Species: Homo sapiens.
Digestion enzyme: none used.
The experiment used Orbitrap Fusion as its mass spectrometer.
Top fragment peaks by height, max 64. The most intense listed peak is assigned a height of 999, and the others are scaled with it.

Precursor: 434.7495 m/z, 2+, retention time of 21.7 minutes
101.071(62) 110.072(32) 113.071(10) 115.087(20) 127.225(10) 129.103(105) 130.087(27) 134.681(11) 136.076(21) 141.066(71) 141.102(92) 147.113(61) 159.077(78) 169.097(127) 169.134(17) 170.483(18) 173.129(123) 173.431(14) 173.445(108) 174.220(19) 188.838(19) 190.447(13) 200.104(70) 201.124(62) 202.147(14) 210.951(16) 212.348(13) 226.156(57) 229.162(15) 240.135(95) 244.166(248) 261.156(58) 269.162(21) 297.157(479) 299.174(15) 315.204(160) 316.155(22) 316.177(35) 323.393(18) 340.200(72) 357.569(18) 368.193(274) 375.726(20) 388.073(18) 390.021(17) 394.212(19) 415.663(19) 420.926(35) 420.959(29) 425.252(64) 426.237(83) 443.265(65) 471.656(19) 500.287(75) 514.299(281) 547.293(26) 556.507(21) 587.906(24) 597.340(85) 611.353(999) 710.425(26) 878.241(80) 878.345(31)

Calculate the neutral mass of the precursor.
867.484 Da = 2 × (m/z − 1.00728).

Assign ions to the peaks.
imm(Q) 101.071, y1-H2O 129.103, y1-NH3 130.087, b2-H2O 141.066, internal-PA-CO 141.102, y1 147.113, b2 159.077, internal-PA 169.097, internal-AQ 200.104, y2-H2O 226.156, b3-H2O 240.135, y2 244.166, internal-PAQ 297.157, y3 315.204, internal-PAQA 368.193, y4-H2O 425.252, b5 426.237, y4 443.265, y5 514.299, y6 611.353, y7 710.425

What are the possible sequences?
{"ASVPAQAPK": "very high, 99%"}

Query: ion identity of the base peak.
m/z 611.353, ion y6, the last 6 residues (PAQAPK), charge 1+.

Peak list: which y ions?
y1, y2, y3, y4, y5, y6 and y7.

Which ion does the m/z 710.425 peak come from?
m/z: 710.425 | Ion: y7 | Description: the last 7 residues (VPAQAPK), charge 1+